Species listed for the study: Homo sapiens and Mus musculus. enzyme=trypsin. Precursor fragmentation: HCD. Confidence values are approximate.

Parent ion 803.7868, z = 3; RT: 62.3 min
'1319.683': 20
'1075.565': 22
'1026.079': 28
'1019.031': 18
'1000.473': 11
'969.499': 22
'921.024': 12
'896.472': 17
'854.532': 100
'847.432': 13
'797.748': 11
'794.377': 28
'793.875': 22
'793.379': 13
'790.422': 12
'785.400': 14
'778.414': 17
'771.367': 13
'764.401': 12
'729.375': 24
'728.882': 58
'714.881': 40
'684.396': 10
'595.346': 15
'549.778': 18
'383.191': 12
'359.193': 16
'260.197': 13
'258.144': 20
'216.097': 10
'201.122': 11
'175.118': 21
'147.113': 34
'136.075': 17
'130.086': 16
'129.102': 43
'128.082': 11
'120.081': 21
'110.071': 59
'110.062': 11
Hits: {"SGLTPLHLVSQEGHVPVADVLIK": "90%"}
Molecular formula: C109H181N29O32 | Calculated mass: 2408.3427 Da | Matched intensity: 60% | Bonds covered: 10 of 22 | Protein's organism: Mus musculus
Peak labels:
854.532  y8+
110.071  imm. H
728.882  b14++
129.102  y1-H2O+
147.113  y1+
1026.079  y19++
969.499  b19++
1075.565  b21++
258.144  b3+
1319.683  b13+
1019.031  b20++
778.414  b15++
130.086  y1-NH3+
359.193  b4+
595.346  internal PVADVL
260.197  y2+
383.191  internal PVAD
921.024  y17++
216.097  internal SQ